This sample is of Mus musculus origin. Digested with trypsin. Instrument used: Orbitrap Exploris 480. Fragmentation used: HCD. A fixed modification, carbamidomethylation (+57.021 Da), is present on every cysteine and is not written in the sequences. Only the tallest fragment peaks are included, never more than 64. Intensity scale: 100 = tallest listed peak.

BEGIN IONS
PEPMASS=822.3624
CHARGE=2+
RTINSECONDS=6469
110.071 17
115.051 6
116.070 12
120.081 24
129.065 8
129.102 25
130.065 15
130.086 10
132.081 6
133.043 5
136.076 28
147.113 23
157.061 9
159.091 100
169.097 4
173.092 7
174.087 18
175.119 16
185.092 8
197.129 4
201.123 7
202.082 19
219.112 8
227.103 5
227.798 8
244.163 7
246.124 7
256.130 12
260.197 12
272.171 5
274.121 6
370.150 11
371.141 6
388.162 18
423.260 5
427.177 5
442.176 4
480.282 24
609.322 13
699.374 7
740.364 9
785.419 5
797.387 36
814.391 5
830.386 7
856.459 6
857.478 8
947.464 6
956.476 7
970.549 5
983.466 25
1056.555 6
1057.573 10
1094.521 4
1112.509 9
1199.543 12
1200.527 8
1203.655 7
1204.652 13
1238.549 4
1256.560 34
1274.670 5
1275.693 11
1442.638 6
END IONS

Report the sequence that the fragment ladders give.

Given a precursor m/z of 822.3624 and a charge of 2+, the neutral mass equals 1642.710 Da.

y series, read from the C-terminus, starting from water plus a proton (19.018):
y1 147.113: +128.095 = K
y2 260.197: +113.084 = L/I
y3 423.260: +163.063 = Y
y4 480.282: +57.022 = G
y5 609.322: +129.040 = E
y6 740.364: +131.042 = M
y7 797.387: +57.023 = G
y8 983.466: +186.079 = W
y9 1112.509: +129.043 = E
y10 1199.543: +87.034 = S
y11 1256.560: +57.017 = G
y12 1442.638: +186.078 = W
Last y ion to MH+: 201.08 = possibly N + S (order not shown)

b-ion series, N-terminus onward, starting at 1.007 (a proton):
b2 202.082: +201.075 = possibly N + S (order not shown)
b3 388.162: +186.080 = W

These steps get as far as [201.075 Da]WGSEWGMEGYLK, leaving the gaps open. L = Leu or Ile.

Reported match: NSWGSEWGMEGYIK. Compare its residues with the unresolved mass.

The gap of 201.075 is NS, calculated 201.075.
Peptide mass: 1642.709 Da (calculated).

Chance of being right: 0.99
Peak identities: 129.10 (y1-H2O) | 130.09 (y1-NH3) | 136.08 (imm. Y) | 147.11 (y1) | 159.09 (imm. W) | 174.09 (a2) | 202.08 (b2) | 246.12 (int SW-CO) | 260.20 (y2) | 274.12 (int SW) | 370.15 (b3-H2O) | 388.16 (b3) | 423.26 (y3) | 480.28 (y4) | 609.32 (y5) | 740.36 (y6) | 797.39 (y7) | 983.47 (y8) | 1112.51 (y9) | 1199.54 (y10) | 1238.55 (y11-H2O) | 1256.56 (y11) | 1442.64 (y12)